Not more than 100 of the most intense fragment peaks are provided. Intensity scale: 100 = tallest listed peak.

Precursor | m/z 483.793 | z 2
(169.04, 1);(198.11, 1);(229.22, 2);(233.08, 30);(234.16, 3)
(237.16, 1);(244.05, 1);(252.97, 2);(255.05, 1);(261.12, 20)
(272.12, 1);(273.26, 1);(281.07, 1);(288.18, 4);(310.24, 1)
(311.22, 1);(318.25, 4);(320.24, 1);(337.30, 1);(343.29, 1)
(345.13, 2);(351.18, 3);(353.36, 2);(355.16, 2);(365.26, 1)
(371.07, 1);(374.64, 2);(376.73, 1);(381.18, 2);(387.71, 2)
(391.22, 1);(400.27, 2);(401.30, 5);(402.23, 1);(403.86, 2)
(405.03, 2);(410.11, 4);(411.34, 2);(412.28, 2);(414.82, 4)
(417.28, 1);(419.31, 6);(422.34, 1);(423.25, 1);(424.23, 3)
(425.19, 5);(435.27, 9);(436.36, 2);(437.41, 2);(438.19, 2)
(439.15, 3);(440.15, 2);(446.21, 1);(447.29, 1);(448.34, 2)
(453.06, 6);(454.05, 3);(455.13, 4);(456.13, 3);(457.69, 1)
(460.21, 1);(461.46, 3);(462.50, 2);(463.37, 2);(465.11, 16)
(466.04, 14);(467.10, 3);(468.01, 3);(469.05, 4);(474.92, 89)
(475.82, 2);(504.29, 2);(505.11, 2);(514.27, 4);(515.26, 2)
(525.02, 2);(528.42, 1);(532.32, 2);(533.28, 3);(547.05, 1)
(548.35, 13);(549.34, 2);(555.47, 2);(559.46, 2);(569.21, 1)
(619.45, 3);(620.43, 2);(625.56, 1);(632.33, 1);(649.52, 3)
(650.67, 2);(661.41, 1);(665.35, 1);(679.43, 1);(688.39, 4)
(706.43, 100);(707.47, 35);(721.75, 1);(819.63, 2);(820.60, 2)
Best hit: FLGTIFLR - very high
Explained intensity: 63%
Cleavages seen: 6 of 7
Neutral mass: 965.571 Da
Fragment annotation: 233.08 (a(2)) | 261.12 (b(2)) | 288.18 (y(2)) | 318.25 (b(3)) | 419.31 (b(4)) | 435.27 (y(3)) | 436.36 (y(3) isotope) | 474.92 (prec-H2O++) | 514.27 (b(5)-H2O) | 532.32 (b(5)) | 548.35 (y(4)) | 549.34 (y(4) isotope) | 649.52 (y(5)) | 688.39 (y(6)-H2O) | 706.43 (y(6)) | 707.47 (y(6) isotope) | 819.63 (y(7))

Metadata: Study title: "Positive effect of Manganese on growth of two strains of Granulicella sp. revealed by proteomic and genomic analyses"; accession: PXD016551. The origin of the sample is Granulicella sp. Conditions of this sample: strain: WH15; genome: CP042596; material: cells (cytosolic protein extract); time: day 4 of growth; medium: PSYL5 medium. Enzymatic digestion was performed using trypsin. Setup: LTQ Orbitrap Velos, CID. Fragment tolerance: 0.5 m/z.